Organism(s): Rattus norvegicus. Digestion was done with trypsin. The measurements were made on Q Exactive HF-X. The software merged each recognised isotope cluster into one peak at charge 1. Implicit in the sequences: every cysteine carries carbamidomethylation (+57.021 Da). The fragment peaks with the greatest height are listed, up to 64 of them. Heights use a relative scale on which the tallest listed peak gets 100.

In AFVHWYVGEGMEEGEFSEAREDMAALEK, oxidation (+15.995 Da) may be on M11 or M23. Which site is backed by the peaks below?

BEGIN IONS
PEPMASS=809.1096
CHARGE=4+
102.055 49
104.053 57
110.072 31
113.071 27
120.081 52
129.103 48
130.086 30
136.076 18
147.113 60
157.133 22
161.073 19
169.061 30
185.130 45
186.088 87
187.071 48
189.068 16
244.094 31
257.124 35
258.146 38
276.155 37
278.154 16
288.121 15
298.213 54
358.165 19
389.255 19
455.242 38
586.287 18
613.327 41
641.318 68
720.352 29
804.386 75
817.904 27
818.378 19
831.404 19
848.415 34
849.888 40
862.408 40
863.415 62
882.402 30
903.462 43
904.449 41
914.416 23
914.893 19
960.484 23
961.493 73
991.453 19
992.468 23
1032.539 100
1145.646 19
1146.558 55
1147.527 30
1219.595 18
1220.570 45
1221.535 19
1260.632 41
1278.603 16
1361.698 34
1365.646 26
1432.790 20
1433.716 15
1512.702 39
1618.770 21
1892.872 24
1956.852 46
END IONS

It is on M23, making the peptide AFVHWYVGEGMEEGEFSEAREDM[Oxidation]AALEK. The evidence from y15++ at 849.888, y13 at 1512.702 and y17 at 1956.852 fits M23 and not M11.

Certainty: 99%
Assigned peaks: 804.386 is b6, 641.318 is b5, 147.113 is y1, 104.053 is imm(M), 1146.558 is b10, 120.081 is imm(F), 102.055 is imm(E), 129.103 is y1-H2O, 1956.852 is y17, 903.462 is b7, 613.327 is a5, 849.888 is y15++, 1512.702 is y13, 258.146 is y2-H2O, 455.242 is b4, 276.155 is y2, 110.072 is imm(H), 244.094 is internal GEG, 130.086 is y1-NH3, 1365.646 is y12, 914.416 is y16++, 960.484 is b8, 136.076 is imm(Y), 1278.603 is y11, 288.121 is internal SEA